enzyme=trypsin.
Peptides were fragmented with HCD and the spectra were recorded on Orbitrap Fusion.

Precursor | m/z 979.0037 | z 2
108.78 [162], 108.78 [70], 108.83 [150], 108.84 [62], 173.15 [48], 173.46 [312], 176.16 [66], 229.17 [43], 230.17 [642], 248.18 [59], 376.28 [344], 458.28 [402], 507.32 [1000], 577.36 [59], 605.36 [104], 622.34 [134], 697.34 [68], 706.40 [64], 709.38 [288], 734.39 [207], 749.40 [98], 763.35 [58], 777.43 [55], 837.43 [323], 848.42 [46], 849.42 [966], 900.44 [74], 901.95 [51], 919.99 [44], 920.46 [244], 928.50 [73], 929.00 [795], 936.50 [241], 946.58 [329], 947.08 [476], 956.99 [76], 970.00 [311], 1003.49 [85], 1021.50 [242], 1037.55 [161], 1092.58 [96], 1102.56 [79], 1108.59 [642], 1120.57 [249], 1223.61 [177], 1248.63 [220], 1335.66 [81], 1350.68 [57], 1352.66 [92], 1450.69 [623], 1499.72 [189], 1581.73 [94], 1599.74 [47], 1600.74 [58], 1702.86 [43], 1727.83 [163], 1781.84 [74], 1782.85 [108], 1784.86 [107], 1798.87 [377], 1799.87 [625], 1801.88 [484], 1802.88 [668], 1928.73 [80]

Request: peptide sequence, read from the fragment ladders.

Since the precursor at m/z 979.0037 has charge 2+, its neutral mass is 1955.993 Da.

The y series is read from the C-terminus and starts from water plus a proton (19.018):
y1 376.28: +357.26 = K(+229.16)
y2 507.32: +131.04 = M
y3 622.34: +115.02 = D
y4 709.38: +87.04 = S
y5 837.43: +128.05 = Q
y6 936.50: +99.07 = V
y7 1037.55: +101.05 = T
y8 1108.59: +71.04 = A
y9 1223.61: +115.02 = D
y10 1352.66: +129.05 = E
y11 1499.72: +147.06 = F
Subtract the last y ion from the whole peptide (MH+): 457.28 = possibly D + L/I, or E + V, after taking off the terminal +229.16 (order not shown)

The b series is read from the N-terminus and starts from a proton (1.007):
b? 458.28: +457.27 = possibly D + L/I, or E + V, or M + P, after taking off the terminal +229.16 (order not shown)
b? 605.36: +147.08 = F
b? 734.39: +129.03 = E
b? 849.42: +115.03 = D
b? 920.46: +71.04 = A
b? 1021.50: +101.04 = T
b? 1120.57: +99.07 = V
b? 1248.63: +128.06 = Q
b? 1335.66: +87.03 = S
b? 1450.69: +115.03 = D
b? 1581.73: +131.04 = M
Difference between MH+ less water and the last b ion: 357.26 = K(+229.16)

So far the sequence reads {457.27}FEDATVQSDMK[TMT6plex], with masses in place of the unread parts.

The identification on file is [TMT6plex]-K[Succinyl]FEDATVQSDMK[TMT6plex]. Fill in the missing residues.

457.27: [TMT6plex]-K[Succinyl], 457.274 by calculation
Total: 1955.992 Da calculated, 1955.993 Da from the precursor.

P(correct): 0.90
Marked peaks:
- 507.32: y2
- 849.42: b4
- 230.17: intact tag
- 1108.59: y8
- 1450.69: b10
- 458.28: b1
- 376.28: y1
- 837.43: y5
- 970.00: prec-H2O 2+
- 709.38: y4
- 1120.57: b7
- 920.46: b5
- 1021.50: b6
- 936.50: y6
- 1248.63: b8
- 734.39: b3
- 1499.72: y11
- 1223.61: y9
- 1037.55: y7
- 622.34: y3
- 605.36: b2
- 1092.58: a7
- 1581.73: b11
- 1352.66: y10
- 1003.49: b6-H2O
- 1335.66: b9
- 1102.56: b7-H2O
- 706.40: a3
- 577.36: a2